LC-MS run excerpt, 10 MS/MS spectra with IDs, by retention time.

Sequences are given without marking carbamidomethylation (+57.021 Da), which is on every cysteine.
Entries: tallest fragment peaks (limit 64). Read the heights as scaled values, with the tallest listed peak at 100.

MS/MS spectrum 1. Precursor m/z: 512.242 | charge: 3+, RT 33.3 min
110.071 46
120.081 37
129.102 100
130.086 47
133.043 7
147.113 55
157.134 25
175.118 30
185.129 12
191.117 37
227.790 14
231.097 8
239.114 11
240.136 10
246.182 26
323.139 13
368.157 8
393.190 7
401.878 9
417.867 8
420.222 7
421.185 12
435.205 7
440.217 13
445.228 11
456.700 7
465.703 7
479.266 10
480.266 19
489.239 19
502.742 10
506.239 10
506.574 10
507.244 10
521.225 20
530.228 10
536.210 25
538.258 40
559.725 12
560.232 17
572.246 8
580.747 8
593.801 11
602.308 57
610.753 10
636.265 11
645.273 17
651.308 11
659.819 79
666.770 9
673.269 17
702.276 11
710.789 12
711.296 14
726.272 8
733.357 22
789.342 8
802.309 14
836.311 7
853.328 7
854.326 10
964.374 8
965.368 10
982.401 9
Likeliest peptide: [Gln->pyro-Glu]-QATHDHEKETEVK
Reliability: very strong
Modified residues: cyclisation to pyroglutamate on the N-terminus
Chemical formula: C64H99N19O25
Cleavages seen: 10 of 12
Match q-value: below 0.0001
What each peak is: 110.071: immonium H | 129.102: y1-H2O | 130.086: y1-NH3 | 147.113: y1 | 246.182: y2 | 393.190: a4 | 417.867: y10+++ | 421.185: b4 | 456.700: b8-H2O++ | 465.703: b8++ | 506.239: parent-H2O+++ | 506.574: parent-H2O+++ 13C | 521.225: b9-H2O++ | 530.228: b9++ | 536.210: b5 | 580.747: b10++ | 636.265: b11-H2O++ | 645.273: b11++ | 673.269: b6 | 802.309: b7

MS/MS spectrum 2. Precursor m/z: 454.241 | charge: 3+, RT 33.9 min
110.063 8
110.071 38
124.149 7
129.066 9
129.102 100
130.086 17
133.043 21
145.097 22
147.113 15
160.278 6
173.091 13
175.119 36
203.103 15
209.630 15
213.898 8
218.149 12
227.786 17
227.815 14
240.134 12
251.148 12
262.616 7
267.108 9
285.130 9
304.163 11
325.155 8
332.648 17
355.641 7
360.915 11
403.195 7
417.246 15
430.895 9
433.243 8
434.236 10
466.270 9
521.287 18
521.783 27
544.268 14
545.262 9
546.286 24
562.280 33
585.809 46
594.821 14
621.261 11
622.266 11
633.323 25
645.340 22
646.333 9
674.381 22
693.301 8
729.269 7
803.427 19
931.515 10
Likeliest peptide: ATEQKEKELER
Reliability: very strong
Modified residues: none
Chemical formula: C56H97N17O22
Cleavages seen: 9 of 10
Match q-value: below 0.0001
What each peak is: 145.097: a2 | 173.091: b2 | 175.119: y1 | 304.163: y2 | 417.246: y3 | 466.270: y7++ | 521.287: y8-H2O++ | 521.783: y8-NH3++ | 546.286: y4 | 585.809: y9-H2O++ | 594.821: y9++ | 645.340: y10++ | 674.381: y5 | 803.427: y6 | 931.515: y7

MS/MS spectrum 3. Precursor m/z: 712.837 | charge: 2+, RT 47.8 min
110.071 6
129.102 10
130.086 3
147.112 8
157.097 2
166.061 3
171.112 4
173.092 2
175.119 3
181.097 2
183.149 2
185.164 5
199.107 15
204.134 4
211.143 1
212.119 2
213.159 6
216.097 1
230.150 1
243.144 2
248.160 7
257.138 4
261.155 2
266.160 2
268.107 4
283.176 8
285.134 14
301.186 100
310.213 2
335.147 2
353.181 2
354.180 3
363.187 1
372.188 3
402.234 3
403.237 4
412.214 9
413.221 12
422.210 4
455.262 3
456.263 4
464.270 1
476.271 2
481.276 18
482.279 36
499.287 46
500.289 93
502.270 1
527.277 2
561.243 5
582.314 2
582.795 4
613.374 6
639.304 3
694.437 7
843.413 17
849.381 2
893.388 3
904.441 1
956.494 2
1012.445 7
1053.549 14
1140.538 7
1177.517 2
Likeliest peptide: FHKYEEDLDTK
Reliability: strong
Modified residues: none
Chemical formula: C64H93N15O22
Cleavages seen: 8 of 10
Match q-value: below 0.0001
What each peak is: 110.071: immonium H | 129.102: y1-H2O | 130.086: y1-NH3 | 147.112: y1 | 230.150: y2-H2O | 248.160: y2 | 257.138: a2 | 285.134: b2 | 363.187: y3 | 476.271: y4 | 639.304: y10++ | 849.381: y7 | 1012.445: y8 | 1140.538: y9 | 1177.517: b9

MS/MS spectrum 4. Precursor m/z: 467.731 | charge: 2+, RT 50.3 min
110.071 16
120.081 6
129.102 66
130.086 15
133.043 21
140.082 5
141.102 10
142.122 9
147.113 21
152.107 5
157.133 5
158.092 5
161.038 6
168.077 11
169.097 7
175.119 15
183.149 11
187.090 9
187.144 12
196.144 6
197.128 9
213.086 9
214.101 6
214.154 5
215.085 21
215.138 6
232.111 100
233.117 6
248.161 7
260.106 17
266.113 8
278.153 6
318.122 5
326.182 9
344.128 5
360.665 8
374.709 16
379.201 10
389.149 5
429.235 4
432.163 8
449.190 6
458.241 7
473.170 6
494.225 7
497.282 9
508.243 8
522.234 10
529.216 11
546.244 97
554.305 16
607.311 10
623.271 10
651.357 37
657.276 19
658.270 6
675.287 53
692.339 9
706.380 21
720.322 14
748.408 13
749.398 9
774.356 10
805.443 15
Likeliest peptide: LTPDMETK
Reliability: strong
Modified residues: none
Chemical formula: C39H67N9O15S
Cleavages seen: 5 of 7
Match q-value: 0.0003
What each peak is: 129.102: y1-H2O | 130.086: y1-NH3 | 147.113: y1 | 187.144: a2 | 197.128: b2-H2O | 215.138: b2 | 248.161: y2 | 360.665: y6++ | 508.243: y4 | 623.271: y5 | 720.322: y6

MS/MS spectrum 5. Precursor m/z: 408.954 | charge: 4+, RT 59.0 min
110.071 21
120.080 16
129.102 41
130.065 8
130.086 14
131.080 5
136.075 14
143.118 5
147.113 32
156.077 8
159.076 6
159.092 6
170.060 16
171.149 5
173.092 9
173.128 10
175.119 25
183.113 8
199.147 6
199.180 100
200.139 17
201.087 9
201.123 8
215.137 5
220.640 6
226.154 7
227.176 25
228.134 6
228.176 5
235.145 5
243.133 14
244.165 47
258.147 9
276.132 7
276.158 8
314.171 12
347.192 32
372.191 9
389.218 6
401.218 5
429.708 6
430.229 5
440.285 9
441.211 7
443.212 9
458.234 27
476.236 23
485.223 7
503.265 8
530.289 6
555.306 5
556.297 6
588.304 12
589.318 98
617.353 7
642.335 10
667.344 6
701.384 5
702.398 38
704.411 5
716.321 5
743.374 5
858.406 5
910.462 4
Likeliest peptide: QFLSVAEDTSDHKR
Reliability: very strong
Modified residues: none
Chemical formula: C69H109N21O25
Cleavages seen: 8 of 13
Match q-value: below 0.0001
What each peak is: 110.071: immonium H | 120.080: immonium F | 175.119: y1 | 220.640: y3++ | 276.132: b2 | 372.191: y6++ | 389.218: b3 | 429.708: y7++ | 458.234: b4-H2O | 485.223: y8-H2O++ | 555.306: y4 | 642.335: y5 | 743.374: y6 | 858.406: y7

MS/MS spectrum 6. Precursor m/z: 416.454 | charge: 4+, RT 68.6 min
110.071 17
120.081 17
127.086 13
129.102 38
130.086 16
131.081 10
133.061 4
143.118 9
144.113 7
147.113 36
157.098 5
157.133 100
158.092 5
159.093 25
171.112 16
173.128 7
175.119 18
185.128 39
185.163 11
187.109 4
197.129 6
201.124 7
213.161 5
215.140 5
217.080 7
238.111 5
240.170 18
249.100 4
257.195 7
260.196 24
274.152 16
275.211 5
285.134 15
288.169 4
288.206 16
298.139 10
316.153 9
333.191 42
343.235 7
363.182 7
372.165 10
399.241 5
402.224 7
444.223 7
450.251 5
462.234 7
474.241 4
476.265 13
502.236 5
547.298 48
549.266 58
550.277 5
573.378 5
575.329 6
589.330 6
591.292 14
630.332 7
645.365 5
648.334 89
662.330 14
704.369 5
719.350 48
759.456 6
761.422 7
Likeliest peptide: FHSMDELVEHYKK
Reliability: strong
Modified residues: none
Chemical formula: C75H111N19O22S
Cleavages seen: 7 of 12
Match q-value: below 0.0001
What each peak is: 110.071: immonium H | 120.081: immonium F | 129.102: y1-H2O | 130.086: y1-NH3 | 147.113: y1 | 257.195: y2-H2O | 275.211: y2 | 285.134: b2 | 288.169: y4++ | 372.165: b3 | 402.224: y6++ | 450.251: y7-NH3++ | 575.329: y4 | 704.369: y5

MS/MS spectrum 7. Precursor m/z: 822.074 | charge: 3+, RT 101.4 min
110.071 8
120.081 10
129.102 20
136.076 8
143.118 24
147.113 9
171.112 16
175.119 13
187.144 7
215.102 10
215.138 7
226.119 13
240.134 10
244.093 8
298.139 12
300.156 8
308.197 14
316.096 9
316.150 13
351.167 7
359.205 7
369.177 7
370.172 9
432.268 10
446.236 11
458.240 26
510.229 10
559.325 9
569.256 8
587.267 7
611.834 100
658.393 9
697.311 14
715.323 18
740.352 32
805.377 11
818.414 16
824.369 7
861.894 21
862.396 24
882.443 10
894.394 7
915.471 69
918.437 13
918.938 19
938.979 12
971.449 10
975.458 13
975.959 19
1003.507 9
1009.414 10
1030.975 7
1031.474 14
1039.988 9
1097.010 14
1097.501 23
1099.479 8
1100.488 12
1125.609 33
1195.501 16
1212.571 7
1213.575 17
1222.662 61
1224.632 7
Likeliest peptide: EGVTEAGAPQGSSAPPLPCVLSPSR
Reliability: strong
Modified residues: only the fixed ones
Chemical formula: C104H170N30O37S
Cleavages seen: 11 of 24
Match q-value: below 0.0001
What each peak is: 175.119: y1 | 226.119: internal-PQ | 308.197: internal-PPL | 359.205: y3 | 369.177: b4-H2O | 370.172: internal-PQGS | 446.236: y4 | 458.240: y8++ | 559.325: y5 | 569.256: b6-H2O | 587.267: b6 | 611.834: y11++ | 658.393: y6 | 697.311: b8-H2O | 715.323: b8 | 818.414: y7 | 915.471: y8 | 1125.609: y10 | 1222.662: y11

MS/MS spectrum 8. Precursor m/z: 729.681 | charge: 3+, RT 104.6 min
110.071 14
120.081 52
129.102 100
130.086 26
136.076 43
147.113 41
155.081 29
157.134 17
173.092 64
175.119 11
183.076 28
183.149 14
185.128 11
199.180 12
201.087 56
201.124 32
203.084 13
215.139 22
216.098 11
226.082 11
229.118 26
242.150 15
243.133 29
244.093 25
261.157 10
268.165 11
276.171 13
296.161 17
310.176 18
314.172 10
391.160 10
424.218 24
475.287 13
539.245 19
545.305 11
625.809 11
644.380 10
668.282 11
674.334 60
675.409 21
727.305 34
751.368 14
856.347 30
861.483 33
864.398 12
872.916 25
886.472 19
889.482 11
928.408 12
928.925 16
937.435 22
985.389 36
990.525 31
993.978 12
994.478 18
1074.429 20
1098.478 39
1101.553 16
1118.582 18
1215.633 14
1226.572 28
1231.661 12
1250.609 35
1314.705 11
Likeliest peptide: EALENEFKKLEEGMDNYK
Reliability: very strong
Modified residues: none
Chemical formula: C95H147N23O34S
Cleavages seen: 13 of 17
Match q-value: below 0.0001
What each peak is: 120.081: immonium F | 129.102: y1-H2O | 130.086: y1-NH3 | 136.076: immonium Y | 147.113: y1 | 157.134: internal-AL-CO | 173.092: a2 | 183.076: b2-H2O | 185.128: internal-AL | 201.087: b2 | 215.139: internal-LE-CO | 216.098: internal-EN-CO | 226.082: internal-EN-H2O | 243.133: internal-LE | 244.093: internal-EN | 276.171: internal-FK | 296.161: b3-H2O | 310.176: y2 | 314.172: b3 | 391.160: internal-NEF | 424.218: y3 | 539.245: y4 | 668.282: b6-H2O | 727.305: y6 | 751.368: y12++ | 856.347: y7 | 864.398: y14-NH3++ | 872.916: y14++ | 928.925: y15-NH3++ | 937.435: y15++ | 985.389: y8 | 993.978: y16++ | 994.478: y16++ 13C | 1098.478: y9 | 1226.572: y10

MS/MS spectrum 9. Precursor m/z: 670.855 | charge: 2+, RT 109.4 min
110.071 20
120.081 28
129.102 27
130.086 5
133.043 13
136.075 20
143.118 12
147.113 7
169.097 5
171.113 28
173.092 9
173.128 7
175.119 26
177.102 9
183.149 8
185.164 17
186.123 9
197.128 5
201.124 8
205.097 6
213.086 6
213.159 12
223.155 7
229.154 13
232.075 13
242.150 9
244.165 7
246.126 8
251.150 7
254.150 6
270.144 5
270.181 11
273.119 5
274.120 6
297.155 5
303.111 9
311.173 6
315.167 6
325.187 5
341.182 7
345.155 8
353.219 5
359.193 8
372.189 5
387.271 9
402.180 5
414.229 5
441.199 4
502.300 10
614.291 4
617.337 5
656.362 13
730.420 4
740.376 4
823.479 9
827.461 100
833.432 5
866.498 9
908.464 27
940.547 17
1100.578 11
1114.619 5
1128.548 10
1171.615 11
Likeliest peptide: IVGYPASFMSLR
Reliability: strong
Modified residues: none
Chemical formula: C62H97N15O16S
Cleavages seen: 5 of 11
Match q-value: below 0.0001
What each peak is: 120.081: immonium F | 136.075: immonium Y | 175.119: y1 | 185.164: a2 | 213.159: b2 | 270.181: b3 | 740.376: y6 | 908.464: y8 | 1128.548: y10

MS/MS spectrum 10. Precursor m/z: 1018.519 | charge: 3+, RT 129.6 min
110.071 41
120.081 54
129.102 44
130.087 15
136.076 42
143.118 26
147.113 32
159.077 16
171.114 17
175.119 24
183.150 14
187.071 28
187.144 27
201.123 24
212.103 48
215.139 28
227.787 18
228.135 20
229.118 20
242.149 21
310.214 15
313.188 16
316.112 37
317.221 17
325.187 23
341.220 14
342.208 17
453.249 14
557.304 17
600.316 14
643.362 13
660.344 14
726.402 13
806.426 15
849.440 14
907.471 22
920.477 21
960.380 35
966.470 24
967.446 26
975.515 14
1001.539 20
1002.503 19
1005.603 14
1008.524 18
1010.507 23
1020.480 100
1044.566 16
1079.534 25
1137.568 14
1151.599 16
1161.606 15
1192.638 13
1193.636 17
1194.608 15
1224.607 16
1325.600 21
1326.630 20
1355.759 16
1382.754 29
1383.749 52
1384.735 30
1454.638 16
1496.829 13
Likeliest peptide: LTPNLQYFVLHSIAMTSETTSSTVDGLK
Reliability: strong
Modified residues: none
Chemical formula: C135H217N33O45S
Cleavages seen: 8 of 27
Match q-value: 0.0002
What each peak is: 110.071: immonium H | 120.081: immonium F | 129.102: y1-H2O | 130.087: y1-NH3 | 136.076: immonium Y | 147.113: y1 | 187.144: a2 | 215.139: b2 | 317.221: y3 | 325.187: internal-PNL | 453.249: internal-PNLQ | 806.426: y8 | 907.471: y9 | 1008.524: y10 | 1137.568: y11 | 1224.607: y12

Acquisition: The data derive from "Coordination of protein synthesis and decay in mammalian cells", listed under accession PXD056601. Taxonomy: Mus musculus. The peptides result from digestion with trypsin. These are HCD spectra acquired on Orbitrap Exploris 480.